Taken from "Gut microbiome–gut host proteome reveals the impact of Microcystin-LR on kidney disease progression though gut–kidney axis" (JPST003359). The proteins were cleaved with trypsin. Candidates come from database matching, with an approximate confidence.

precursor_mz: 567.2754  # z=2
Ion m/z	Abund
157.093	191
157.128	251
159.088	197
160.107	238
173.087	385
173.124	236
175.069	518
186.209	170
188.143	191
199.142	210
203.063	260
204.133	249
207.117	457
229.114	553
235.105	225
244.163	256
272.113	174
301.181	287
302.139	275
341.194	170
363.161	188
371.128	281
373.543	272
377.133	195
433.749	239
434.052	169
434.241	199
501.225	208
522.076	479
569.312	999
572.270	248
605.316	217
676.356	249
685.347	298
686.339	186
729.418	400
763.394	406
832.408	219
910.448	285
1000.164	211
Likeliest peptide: SDVFLAC[Carbamidomethyl]HGK
Confidence in the match: 0.99
Monoisotopic mass: 1132.5335 Da | Mass error: +2.4 ppm | Share of listed intensity explained: 21% | Bonds covered: 7 of 9 | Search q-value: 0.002 | Residues the ladder does not order: S1-D2, G9-K10
Fragment annotation: a2 at 175.069, b2 at 203.063, y2 at 204.133, b3 at 302.139, y3 at 341.194, y4 at 501.225, y5 at 572.270, y6 at 685.347, y7 at 832.408